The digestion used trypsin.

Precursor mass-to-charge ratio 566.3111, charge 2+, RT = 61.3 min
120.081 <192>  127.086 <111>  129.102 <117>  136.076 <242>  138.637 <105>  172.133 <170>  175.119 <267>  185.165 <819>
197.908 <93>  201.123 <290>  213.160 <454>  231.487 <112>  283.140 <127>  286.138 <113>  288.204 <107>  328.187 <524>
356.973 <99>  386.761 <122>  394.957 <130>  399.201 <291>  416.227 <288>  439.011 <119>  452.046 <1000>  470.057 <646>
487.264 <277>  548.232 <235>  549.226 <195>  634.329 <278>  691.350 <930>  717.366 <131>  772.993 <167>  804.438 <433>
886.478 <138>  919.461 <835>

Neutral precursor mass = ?
1130.608 Da, the result of (m/z minus 1.00728) times 2.

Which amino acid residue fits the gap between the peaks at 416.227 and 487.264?
The distance between the peaks is 71.037, which fits the residue mass of alanine (A), 71.037.

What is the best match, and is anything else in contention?
LVDLGFAPSGR [99%]

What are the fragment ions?
175.119 y1 | 416.227 y4 | 487.264 y5 | 634.329 y6 | 691.350 y7 | 804.438 y8 | 919.461 y9 | 213.160 b2 | 328.187 b3 | 399.201 y4-NH3 | 185.165 a2 | 286.138 internal DLG | 120.081 immonium F

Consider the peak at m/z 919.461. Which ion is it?
m/z 919.461 is assigned as y9, that is, the last 9 residues (DLGFAPSGR), charge 1+.

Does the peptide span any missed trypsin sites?
None were missed.